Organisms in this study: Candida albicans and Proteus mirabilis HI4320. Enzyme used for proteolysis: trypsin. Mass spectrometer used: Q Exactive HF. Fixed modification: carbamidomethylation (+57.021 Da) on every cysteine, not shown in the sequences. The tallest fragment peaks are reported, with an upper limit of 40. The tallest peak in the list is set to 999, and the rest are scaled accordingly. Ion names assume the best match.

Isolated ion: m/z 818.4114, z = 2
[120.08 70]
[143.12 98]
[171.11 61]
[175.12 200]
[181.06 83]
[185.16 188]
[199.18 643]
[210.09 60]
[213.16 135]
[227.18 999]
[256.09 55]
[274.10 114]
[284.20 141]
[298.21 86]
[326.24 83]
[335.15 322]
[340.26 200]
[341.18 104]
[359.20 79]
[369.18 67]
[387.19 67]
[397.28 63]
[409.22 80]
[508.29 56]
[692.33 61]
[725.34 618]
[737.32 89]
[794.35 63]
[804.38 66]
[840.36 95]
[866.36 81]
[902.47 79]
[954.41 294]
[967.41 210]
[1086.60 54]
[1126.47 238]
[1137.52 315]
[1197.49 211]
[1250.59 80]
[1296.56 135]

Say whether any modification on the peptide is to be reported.
Affirmative: deamidation on N10.

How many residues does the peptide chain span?
Its length is 16 residues.

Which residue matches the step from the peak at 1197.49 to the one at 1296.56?
Taking the difference yields 99.07, in agreement with valine (V), residue mass 99.07.

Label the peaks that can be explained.
175.12 = y1, 409.22 = y3, 508.29 = y4, 725.34 = y6, 840.36 = y7, 954.41 = y9, 1126.47 = y11, 1197.49 = y12, 1296.56 = y13, 227.18 = b2, 340.26 = b3, 199.18 = a2, 143.12 = internal VA-CO, 171.11 = internal VA, 185.16 = internal IV-CO, 213.16 = internal IV, 284.20 = internal IVA, 326.24 = internal LIV, 397.28 = internal LIVA, 120.08 = F immonium

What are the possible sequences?
ILIVAGDGGN[Deamidated]GCVSFR
P(correct): 0.99

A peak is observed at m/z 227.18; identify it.
m/z 227.18 is assigned as b2, that is, the first 2 residues (IL), charge 1+.